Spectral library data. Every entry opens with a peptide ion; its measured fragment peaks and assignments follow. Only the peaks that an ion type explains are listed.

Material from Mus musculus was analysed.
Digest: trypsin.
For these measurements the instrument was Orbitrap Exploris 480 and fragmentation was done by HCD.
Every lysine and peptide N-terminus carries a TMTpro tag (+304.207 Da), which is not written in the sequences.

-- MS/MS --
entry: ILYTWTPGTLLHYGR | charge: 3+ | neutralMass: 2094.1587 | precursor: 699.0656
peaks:
1114.609 / 94 y10
1013.559 / 812 y9
996.536 / 85 y9-NH3
916.506 / 193 y8
859.485 / 76 y7
795.499 / 484 b4
777.489 / 262 b4-H2O
767.504 / 47 a4
758.436 / 97 y6
694.451 / 449 b3
666.456 / 73 a3
645.351 / 211 y5
619.360 / 83 int PGTLLH
532.266 / 260 y4
531.386 / 604 b2
515.240 / 58 y4-NH3
507.284 / 114 y9^2
418.301 / 458 b1
395.207 / 117 y3
390.306 / 134 a1
369.216 / 62 int PGTL
305.216 / 119 cleaved tag
301.132 / 68 int HY
266.637 / 49 y4^2
256.131 / 144 int TPG
238.120 / 73 int TPG-H2O
232.142 / 66 y2
175.120 / 134 y1
159.093 / 1000 imm. W
155.083 / 99 int PG
136.077 / 356 imm. Y
Posterior probability: 99%

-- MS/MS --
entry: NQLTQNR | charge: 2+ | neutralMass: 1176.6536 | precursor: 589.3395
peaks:
761.453 / 394 b4
759.414 / 206 y6
660.405 / 547 b3
631.356 / 278 y5
580.825 / 251 precursor-NH3^2
547.320 / 855 b2
519.323 / 138 a2
518.271 / 334 y4
419.260 / 341 b1
305.216 / 150 cleaved tag
272.137 / 374 y2-NH3
175.120 / 1000 y1
158.093 / 335 y1-NH3
Posterior probability: 99%

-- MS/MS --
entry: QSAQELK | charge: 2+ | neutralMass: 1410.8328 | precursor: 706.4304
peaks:
979.585 / 461 y6
961.532 / 609 b6
892.548 / 190 y5
848.449 / 958 b5
821.509 / 266 y4
820.456 / 183 a5
804.485 / 119 y4-NH3
719.406 / 605 b4
693.451 / 346 y3
691.411 / 153 a4
591.346 / 517 b3
564.407 / 582 y2
520.308 / 317 b2
451.323 / 1000 y1
433.276 / 679 b1
405.281 / 168 a1
305.216 / 375 cleaved tag
Posterior probability: 99%